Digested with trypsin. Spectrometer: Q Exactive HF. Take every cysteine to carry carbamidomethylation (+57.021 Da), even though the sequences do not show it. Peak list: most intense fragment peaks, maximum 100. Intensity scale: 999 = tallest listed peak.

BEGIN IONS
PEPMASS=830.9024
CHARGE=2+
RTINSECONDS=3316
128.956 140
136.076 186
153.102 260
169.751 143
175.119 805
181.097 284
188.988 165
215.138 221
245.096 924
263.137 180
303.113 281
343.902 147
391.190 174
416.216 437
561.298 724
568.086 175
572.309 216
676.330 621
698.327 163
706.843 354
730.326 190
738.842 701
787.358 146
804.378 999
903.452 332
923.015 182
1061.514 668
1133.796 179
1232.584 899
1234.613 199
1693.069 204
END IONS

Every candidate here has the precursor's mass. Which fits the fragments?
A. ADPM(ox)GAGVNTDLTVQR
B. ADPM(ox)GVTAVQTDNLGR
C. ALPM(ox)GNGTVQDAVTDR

C, which is ALPM(ox)GNGTVQDAVTDR. b and y ions matched in the spectrum: 1 for A, 1 for B and 9 for C.

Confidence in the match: very strong
Peak annotations: 175.119 -> y1+, 245.096 -> PM(ox) internal, 391.190 -> y3+, 561.298 -> y5+, 676.330 -> y6+, 706.843 -> y14-CH4SO++, 730.326 -> y14-NH3++, 738.842 -> y14++, 787.358 -> y7-NH3+, 804.378 -> y7+, 903.452 -> y8+, 1061.514 -> y10+, 1232.584 -> y12+